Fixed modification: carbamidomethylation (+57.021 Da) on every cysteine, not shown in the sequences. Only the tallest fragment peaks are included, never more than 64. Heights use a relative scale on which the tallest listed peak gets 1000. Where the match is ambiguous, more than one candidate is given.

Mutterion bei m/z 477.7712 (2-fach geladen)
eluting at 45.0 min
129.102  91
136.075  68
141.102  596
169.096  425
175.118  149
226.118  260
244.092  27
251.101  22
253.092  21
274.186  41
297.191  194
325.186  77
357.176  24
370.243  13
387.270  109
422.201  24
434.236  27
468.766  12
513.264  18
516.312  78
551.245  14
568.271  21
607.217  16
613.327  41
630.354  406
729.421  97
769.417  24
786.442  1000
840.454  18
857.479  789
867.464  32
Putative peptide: PAGVNELVR
Confidence: 0.99
Precursor mass error: -1.7 ppm
Bond coverage: 8 of 8
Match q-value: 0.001
Protein match: DNA-directed RNA polymerase subunit beta (rpoB, P60281)
Cleavage: one end was not made by the enzyme
Interpreted peaks: y1 175.118; y2 274.186; y3 387.270; y4 516.312; y5 630.354; y6 729.421; y7 786.442; y8 857.479; b2 169.096; b3 226.118; b4 325.186; b6 568.271; y3-NH3 370.243; y5-NH3 613.327; y7-NH3 769.417; y8-NH3 840.454; b5-NH3 422.201; b6-NH3 551.245; a2 141.102; a4 297.191; prec-H2O^2 468.766; NE internal 244.092; NEL internal 357.176

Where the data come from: The biological material was derived from Mycolicibacterium smegmatis. Conditions of this sample: material: cells; genotype: CarD-FLAG; treatment: anhydrotetracycline induction; dose: 1 ng/mL anhydrotetracycline; time: exponential phase (6 h); medium: Middlebrook 7H9 with 0.2% glycerol and 0.05% Tween 80; extract: anti-FLAG immunoprecipitation eluate. Proteolysis was carried out with trypsin. The peptide ions were fragmented by HCD; the mass spectrometer was Orbitrap Fusion Lumos.